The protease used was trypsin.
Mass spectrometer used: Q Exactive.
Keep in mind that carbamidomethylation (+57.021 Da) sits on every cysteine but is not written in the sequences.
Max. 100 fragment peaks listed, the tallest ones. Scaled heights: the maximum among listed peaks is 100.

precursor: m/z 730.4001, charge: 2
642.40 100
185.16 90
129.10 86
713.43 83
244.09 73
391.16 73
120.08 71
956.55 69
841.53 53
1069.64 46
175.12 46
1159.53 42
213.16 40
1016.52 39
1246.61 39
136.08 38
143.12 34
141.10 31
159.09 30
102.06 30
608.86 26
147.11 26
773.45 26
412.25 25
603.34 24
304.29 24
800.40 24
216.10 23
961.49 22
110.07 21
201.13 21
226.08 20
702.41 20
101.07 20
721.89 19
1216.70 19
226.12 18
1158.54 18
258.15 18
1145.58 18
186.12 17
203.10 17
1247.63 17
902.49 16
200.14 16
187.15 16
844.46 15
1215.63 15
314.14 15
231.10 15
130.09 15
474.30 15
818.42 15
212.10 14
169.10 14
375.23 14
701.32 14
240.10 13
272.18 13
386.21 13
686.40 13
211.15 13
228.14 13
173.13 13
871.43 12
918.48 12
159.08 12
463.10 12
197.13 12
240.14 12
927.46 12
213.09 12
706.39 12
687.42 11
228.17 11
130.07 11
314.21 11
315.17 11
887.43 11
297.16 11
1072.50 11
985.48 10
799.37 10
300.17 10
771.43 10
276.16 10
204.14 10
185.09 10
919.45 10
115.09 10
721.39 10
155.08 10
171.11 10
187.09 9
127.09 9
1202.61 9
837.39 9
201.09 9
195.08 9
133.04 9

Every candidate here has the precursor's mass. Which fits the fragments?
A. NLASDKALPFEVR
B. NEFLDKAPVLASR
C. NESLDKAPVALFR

B: NEFLDKAPVLASR. Number of matched b and y ions: 4 for A, 11 for B and 4 for C.

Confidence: confident
Fragment annotation:
m/z 642.40: y_6
m/z 713.43: y_7
m/z 244.09: b_2
m/z 391.16: b_3
m/z 120.08: imm F
m/z 956.55: y_9
m/z 841.53: y_8
m/z 1069.64: y_10
m/z 175.12: y_1
m/z 102.06: imm E
m/z 608.86: y_11^2+
m/z 800.40: b_7-H2O
m/z 216.10: a_2
m/z 226.08: b_2-H2O
m/z 721.89: precursor-NH3^2+
m/z 1216.70: y_11
m/z 818.42: b_7
m/z 315.17: int DKA
m/z 721.39: precursor-H2O^2+